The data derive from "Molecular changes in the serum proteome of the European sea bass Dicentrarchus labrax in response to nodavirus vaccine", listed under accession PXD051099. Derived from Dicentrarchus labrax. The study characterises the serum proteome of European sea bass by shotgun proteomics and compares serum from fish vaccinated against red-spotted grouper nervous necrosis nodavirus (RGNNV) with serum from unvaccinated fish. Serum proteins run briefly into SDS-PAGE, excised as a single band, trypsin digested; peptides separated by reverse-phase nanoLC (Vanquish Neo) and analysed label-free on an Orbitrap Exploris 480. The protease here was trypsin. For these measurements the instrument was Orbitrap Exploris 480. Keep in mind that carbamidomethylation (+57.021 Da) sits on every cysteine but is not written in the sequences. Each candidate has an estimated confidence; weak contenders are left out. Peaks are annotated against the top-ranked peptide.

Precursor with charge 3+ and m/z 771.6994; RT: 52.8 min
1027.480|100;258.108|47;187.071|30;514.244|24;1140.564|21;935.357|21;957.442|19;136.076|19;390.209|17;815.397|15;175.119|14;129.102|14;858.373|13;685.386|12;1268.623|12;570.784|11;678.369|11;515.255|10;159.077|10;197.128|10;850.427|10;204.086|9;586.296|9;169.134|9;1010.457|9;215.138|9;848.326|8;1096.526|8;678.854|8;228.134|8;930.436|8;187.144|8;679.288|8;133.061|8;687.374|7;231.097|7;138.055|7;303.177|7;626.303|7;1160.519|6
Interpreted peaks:
ion	m/z
y1 +R	175.119
y6	850.427
y8 +YM[Oxidation]	1160.519
b3 +VAG	228.134
b9	858.373
b10 +V	957.442
y8-CH4SO	1096.526
immonium Y	136.076
Call: VAGYHSDAGVPVYM[Oxidation]YEFVHR
Confidence: probable, 90%
Also possible: none
Modified residues: oxidation on M14
Intensity explained: 17%
Backbone bonds with an ion: 6 of 19
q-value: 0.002
Taxon: Dicentrarchus labrax
Measured neutral mass: 2312.076 Da
Order not shown by the fragments: V1-G3, Y4-G9, P11-V12, Y13-M14, Y15-H19